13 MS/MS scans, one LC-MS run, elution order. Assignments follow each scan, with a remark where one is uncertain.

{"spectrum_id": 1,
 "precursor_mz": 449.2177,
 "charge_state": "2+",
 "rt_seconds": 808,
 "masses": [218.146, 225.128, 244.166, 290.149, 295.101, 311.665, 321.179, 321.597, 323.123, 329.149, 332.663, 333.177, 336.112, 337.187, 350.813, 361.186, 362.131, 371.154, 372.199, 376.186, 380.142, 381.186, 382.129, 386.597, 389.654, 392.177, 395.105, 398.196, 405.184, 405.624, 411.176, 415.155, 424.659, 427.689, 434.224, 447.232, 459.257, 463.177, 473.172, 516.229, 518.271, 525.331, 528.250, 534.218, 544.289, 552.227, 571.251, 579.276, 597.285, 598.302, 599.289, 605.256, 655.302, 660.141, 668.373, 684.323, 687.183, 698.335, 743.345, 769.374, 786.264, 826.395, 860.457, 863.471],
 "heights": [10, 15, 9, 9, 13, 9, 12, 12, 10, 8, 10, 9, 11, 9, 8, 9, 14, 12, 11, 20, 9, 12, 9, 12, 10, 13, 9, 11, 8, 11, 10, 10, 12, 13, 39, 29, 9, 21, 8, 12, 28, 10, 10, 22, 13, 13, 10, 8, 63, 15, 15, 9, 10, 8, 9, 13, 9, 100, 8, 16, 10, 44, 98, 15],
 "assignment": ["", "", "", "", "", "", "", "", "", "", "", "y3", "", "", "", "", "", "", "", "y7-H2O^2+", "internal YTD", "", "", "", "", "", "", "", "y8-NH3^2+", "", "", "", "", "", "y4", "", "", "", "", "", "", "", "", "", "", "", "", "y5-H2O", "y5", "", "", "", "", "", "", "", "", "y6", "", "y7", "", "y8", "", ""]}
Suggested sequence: AGATYTDAK, high, 99%

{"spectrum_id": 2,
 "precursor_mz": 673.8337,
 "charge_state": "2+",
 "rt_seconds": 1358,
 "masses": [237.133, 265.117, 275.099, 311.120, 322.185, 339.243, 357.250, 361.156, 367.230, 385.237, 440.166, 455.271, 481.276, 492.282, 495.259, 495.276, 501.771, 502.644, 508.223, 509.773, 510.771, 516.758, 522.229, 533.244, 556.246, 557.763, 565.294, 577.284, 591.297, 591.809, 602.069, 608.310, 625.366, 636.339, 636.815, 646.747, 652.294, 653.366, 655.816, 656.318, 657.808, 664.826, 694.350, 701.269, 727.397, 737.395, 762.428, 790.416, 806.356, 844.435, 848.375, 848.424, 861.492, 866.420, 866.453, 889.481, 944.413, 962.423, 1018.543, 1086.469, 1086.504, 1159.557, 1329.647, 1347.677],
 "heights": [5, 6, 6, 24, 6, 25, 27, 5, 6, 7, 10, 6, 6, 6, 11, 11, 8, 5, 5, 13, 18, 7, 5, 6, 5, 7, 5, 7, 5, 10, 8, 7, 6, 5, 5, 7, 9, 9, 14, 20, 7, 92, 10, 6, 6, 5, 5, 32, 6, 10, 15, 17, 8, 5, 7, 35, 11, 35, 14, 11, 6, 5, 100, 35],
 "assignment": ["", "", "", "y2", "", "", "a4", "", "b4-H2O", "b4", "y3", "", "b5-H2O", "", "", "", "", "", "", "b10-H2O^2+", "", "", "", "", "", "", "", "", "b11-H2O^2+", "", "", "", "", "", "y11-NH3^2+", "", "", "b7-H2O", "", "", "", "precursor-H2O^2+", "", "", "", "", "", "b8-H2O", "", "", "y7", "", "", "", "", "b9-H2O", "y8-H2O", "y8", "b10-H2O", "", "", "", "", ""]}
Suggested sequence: GITINTAHVEYE, medium, 65%; something else, very low, 35%

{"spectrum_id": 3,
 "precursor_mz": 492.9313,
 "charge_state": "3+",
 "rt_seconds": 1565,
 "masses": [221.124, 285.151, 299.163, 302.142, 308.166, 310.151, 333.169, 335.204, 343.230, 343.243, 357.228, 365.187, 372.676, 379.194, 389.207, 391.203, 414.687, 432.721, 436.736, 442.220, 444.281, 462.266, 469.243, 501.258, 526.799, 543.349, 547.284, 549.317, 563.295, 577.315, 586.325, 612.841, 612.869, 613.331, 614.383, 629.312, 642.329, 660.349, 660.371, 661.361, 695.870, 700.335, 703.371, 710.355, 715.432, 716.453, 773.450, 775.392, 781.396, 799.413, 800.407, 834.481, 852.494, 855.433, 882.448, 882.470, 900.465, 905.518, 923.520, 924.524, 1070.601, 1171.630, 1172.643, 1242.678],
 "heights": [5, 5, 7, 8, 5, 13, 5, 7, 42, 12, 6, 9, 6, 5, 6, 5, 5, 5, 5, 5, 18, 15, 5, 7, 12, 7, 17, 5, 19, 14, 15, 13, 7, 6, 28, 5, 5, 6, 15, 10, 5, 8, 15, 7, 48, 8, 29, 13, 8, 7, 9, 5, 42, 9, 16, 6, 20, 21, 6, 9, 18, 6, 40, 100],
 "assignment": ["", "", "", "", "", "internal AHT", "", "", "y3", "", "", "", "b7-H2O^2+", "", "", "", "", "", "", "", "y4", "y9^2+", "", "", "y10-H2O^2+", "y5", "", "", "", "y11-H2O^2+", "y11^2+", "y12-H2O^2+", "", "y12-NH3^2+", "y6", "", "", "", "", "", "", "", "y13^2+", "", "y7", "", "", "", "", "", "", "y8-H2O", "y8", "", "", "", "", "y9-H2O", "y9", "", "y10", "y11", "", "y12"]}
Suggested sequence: AYATFAHTAVTPVK, high, 99%

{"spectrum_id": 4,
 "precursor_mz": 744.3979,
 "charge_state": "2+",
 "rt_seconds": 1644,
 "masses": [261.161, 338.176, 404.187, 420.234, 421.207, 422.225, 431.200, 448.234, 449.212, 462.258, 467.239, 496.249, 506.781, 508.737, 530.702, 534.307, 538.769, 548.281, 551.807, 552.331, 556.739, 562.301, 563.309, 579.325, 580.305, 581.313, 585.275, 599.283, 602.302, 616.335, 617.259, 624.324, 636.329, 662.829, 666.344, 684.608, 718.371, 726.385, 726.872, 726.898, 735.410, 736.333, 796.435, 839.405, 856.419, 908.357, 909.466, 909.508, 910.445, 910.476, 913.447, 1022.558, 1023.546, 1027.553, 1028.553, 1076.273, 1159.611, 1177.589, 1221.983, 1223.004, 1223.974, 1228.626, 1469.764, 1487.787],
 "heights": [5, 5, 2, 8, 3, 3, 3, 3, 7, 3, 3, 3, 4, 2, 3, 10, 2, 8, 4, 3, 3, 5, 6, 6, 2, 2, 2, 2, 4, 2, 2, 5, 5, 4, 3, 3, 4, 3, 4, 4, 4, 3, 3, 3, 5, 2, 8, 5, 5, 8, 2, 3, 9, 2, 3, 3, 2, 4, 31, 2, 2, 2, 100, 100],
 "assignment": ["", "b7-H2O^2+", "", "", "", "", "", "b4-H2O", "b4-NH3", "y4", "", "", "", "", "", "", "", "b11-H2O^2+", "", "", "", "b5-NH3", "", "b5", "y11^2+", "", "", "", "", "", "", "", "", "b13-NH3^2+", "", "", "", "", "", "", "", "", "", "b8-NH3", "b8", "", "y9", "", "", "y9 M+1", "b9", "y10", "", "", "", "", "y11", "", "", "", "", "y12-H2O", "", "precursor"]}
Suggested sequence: QLSHLGGYGLSVEK, fairly high, 90%

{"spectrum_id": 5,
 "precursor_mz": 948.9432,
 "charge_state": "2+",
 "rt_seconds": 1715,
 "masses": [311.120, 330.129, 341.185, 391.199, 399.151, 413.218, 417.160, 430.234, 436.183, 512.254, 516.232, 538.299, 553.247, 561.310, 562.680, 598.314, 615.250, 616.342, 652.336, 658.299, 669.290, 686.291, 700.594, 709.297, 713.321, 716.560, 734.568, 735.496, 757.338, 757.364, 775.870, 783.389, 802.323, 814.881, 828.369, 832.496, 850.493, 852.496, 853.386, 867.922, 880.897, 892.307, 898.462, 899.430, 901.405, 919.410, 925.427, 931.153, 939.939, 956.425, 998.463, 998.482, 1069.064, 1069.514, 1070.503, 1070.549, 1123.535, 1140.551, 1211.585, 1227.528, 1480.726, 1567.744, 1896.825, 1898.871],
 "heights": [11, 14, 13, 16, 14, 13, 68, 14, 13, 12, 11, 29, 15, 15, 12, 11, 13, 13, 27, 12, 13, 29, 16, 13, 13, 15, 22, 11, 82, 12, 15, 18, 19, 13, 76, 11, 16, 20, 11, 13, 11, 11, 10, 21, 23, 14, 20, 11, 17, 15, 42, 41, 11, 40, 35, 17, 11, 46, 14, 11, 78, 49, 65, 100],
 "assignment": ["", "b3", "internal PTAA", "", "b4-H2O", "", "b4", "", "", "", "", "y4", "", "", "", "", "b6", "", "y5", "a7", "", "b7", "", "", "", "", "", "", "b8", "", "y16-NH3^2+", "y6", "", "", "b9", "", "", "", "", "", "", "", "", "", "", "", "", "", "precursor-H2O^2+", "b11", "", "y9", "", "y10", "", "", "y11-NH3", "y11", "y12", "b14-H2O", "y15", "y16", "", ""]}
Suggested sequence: DVDSPTAAAAGGTMNYVTR, high, 99%

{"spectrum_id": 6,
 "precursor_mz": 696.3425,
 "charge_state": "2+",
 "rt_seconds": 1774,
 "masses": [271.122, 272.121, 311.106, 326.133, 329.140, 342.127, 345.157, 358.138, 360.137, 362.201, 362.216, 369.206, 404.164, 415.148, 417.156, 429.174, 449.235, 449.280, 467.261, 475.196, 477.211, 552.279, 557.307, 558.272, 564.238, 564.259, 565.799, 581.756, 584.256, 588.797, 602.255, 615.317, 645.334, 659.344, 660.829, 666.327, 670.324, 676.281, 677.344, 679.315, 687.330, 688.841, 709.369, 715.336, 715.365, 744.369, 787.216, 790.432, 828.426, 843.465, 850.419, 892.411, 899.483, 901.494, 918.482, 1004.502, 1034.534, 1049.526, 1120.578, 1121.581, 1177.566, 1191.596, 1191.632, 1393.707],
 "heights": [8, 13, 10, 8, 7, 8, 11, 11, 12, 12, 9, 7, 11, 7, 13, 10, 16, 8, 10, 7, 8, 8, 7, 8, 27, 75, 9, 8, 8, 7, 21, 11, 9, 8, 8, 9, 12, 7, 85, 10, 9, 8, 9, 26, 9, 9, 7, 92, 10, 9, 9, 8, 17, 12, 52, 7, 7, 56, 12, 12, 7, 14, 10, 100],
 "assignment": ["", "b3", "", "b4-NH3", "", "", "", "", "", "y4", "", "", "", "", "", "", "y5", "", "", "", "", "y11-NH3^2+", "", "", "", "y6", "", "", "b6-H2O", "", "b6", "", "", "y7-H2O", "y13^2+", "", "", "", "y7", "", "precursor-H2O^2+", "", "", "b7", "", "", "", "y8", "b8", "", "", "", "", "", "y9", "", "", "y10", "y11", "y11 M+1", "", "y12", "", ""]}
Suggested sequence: AQ(+0.98)AAMQLIDSGSAK, high, 98%

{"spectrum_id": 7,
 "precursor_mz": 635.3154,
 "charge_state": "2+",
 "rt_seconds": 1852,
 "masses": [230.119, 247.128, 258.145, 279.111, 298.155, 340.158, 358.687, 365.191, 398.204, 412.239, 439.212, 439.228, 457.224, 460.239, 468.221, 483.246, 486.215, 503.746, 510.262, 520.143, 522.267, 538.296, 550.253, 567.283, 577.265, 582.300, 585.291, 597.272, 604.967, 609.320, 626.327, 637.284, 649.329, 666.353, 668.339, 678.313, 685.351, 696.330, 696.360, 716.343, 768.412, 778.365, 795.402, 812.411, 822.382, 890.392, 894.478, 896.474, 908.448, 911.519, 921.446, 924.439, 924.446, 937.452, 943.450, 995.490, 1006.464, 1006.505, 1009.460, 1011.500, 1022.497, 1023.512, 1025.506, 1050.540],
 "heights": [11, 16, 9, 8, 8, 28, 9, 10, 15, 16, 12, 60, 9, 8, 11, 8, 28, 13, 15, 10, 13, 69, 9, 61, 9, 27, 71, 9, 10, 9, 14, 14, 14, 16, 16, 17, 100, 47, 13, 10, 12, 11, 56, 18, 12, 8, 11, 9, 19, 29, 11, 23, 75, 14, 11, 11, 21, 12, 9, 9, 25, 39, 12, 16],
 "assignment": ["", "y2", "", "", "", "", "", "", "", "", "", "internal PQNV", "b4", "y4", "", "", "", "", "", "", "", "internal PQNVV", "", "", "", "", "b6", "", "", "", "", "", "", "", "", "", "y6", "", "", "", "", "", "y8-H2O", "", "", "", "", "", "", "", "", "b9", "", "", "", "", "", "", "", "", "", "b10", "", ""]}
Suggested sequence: DLVEGAPQNVVE, low, 60%; something else, low, 40%

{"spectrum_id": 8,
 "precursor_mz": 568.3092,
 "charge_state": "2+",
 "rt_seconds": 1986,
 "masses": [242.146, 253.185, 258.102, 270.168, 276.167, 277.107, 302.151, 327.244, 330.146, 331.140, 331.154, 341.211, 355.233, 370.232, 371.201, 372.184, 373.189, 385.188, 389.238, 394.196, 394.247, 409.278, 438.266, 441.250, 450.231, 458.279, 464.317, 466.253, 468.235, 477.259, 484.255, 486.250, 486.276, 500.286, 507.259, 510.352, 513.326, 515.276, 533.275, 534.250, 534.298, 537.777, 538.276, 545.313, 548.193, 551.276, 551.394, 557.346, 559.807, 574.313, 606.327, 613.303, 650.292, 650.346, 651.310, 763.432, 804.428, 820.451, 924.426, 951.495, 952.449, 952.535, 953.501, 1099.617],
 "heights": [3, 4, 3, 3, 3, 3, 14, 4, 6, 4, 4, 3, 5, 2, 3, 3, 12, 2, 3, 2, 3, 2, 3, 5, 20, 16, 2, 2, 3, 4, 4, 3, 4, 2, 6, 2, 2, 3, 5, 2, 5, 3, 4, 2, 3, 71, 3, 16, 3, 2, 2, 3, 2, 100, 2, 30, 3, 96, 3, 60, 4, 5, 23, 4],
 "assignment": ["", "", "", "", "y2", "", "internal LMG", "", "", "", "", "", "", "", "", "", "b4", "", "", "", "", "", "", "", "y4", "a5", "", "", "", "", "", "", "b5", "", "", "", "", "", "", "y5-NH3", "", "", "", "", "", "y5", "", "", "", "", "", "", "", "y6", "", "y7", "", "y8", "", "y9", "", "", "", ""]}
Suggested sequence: ALMGLVTSSTR, high, 99%

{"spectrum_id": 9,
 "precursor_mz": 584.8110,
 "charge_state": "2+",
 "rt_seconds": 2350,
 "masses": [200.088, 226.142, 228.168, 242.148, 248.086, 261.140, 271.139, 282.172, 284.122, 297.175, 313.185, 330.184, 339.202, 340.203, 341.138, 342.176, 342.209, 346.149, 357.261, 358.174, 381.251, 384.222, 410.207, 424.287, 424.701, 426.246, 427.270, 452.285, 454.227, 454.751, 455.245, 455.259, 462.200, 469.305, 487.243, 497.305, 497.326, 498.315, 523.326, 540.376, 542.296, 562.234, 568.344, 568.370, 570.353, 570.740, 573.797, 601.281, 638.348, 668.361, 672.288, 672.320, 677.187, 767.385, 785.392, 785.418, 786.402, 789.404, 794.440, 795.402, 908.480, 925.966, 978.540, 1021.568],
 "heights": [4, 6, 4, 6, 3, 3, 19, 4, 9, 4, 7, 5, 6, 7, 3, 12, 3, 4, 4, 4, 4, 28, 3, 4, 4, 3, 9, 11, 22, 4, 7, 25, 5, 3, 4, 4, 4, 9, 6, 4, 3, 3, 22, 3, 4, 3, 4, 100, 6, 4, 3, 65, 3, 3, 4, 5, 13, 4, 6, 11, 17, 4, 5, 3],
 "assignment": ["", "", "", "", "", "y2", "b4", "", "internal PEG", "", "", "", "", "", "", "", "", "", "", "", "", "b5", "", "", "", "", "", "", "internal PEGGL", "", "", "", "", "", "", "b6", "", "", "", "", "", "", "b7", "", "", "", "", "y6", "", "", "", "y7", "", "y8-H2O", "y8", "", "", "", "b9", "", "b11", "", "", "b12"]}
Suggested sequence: GAAAILAPEGGLE, high, 99%

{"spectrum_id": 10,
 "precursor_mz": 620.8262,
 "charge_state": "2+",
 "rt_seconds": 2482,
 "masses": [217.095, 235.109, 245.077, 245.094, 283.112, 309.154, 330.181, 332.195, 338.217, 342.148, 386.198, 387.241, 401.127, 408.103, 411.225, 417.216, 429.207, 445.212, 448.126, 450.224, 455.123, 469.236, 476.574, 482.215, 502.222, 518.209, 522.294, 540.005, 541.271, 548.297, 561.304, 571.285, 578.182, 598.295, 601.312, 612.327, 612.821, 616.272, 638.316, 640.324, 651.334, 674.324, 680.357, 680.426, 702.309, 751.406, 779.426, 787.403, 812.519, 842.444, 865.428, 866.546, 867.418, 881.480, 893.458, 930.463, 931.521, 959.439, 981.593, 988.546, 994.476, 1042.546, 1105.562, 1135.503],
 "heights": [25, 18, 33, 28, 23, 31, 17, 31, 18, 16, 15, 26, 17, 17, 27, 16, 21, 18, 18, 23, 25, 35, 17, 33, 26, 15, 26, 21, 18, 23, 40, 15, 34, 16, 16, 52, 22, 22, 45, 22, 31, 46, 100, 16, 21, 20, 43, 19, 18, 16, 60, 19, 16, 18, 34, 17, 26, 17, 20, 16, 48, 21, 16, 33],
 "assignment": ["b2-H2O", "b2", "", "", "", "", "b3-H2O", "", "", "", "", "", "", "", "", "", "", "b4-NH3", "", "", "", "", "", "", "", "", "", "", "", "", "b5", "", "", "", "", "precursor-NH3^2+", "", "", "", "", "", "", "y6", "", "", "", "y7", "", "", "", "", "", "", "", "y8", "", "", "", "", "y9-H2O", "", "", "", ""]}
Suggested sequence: FSINVGDVVYK, medium, 65%; something else, very low, 35%

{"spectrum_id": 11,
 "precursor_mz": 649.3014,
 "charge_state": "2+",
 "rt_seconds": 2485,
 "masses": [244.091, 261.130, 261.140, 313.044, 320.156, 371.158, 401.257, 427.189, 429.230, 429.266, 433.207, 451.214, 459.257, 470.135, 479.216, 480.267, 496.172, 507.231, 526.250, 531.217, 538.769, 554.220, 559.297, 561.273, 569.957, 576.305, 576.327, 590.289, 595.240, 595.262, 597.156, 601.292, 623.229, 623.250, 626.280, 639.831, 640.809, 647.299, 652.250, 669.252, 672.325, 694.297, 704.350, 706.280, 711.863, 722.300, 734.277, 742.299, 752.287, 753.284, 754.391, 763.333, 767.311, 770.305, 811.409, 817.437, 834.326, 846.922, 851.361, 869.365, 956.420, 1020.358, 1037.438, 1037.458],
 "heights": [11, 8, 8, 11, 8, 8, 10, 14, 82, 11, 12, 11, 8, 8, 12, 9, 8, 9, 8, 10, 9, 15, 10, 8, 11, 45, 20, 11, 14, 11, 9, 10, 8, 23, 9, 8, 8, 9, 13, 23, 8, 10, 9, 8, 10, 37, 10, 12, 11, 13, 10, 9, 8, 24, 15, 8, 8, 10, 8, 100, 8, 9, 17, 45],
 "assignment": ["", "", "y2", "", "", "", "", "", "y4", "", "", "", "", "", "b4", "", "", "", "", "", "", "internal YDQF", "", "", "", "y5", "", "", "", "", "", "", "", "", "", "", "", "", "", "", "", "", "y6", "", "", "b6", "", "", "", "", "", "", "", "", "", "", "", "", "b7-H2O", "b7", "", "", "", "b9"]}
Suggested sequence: VTDYDQFPALE, high, 98%

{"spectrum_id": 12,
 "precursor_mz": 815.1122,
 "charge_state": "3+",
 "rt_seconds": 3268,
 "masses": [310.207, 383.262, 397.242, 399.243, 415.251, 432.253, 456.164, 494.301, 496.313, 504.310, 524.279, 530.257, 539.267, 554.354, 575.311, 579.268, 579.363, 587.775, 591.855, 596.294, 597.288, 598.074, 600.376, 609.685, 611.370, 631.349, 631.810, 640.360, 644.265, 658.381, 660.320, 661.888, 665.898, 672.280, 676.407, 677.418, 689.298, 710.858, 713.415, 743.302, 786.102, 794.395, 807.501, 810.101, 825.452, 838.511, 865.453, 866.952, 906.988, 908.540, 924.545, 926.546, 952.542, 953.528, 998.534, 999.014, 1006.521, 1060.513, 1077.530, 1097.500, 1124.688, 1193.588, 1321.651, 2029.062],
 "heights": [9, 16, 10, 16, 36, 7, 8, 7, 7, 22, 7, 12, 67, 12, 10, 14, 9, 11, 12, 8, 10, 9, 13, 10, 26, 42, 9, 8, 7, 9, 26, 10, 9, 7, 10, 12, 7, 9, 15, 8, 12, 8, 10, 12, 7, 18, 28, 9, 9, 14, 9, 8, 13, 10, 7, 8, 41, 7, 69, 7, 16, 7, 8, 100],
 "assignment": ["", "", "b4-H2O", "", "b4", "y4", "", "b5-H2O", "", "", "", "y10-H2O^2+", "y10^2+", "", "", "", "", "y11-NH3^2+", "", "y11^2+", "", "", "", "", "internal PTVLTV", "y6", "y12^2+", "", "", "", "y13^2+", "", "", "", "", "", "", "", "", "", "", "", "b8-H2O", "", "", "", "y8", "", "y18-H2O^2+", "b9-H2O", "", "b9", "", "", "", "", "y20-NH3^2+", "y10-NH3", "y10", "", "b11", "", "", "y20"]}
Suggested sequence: LSTIPTVLTVVGANPDAYAQAVSR, fairly high, 90%

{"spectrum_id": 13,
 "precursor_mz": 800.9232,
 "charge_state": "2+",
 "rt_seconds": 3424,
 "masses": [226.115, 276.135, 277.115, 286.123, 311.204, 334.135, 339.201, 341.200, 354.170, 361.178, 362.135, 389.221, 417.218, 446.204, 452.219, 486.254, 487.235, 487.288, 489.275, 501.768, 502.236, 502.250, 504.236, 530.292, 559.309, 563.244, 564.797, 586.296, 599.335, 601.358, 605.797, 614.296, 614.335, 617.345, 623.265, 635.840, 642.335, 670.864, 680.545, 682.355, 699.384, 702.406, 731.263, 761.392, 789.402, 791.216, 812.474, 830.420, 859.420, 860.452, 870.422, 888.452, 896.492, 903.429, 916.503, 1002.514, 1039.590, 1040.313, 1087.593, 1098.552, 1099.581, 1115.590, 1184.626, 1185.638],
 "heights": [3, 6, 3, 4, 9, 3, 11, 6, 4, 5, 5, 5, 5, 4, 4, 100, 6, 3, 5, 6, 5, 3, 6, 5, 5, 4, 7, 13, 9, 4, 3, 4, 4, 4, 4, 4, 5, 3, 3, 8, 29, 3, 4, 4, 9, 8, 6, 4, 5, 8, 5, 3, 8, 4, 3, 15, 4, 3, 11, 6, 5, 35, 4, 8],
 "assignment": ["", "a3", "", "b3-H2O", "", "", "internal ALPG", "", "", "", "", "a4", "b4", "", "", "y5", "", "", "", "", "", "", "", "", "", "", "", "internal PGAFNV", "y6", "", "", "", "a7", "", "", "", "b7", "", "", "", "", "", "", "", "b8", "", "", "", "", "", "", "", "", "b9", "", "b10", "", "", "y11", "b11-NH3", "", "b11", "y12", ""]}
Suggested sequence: MTALPGAFNVIPGAIE, fairly high, 90%

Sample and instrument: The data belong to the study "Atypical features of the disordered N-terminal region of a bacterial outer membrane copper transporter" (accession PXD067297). The sample under study is from Caulobacter vibrioides NA1000. Experimental condition: strain: NA1000; medium: PYE. Protease: trypsin. MS/MS acquired on timsTOF Pro.